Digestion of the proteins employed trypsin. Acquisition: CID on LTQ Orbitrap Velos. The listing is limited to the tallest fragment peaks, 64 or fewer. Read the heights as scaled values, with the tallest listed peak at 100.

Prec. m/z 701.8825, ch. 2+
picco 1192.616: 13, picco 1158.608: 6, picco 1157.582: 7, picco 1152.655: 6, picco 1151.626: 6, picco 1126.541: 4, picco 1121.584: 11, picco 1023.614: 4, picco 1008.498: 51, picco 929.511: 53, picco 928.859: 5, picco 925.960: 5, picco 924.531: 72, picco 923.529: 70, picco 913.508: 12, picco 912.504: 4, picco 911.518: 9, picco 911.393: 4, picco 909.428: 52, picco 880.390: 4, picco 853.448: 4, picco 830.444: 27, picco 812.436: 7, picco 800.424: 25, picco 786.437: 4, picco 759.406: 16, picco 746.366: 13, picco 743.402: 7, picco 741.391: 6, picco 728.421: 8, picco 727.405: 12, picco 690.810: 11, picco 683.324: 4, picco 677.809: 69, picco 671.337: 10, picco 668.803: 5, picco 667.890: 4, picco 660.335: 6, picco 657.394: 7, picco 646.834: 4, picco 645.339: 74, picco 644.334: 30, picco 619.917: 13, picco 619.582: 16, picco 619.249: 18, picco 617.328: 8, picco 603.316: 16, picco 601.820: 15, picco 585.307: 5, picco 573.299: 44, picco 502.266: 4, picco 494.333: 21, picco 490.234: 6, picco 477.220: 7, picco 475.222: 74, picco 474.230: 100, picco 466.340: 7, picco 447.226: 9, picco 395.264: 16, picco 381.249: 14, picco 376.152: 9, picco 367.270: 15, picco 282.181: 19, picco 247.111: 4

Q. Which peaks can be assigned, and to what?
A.
617.328 → y6
746.366 → y7
909.428 → y8
1008.498 → y9
1121.584 → y10
1192.616 → y11
645.339 → y12^2+
282.181 → b3
395.264 → b4
494.333 → b5
657.394 → b6
786.437 → b7
1157.582 → b11
367.270 → a4
466.340 → a5
381.249 → int(PAIV)

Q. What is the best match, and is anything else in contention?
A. IPAIVYENAGEVK, 0.99

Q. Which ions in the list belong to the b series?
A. b3, b4, b5, b6, b7 and b11.

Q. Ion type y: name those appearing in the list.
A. y6, y7, y8, y9, y10, y11 and y12.

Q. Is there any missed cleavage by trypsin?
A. It has none.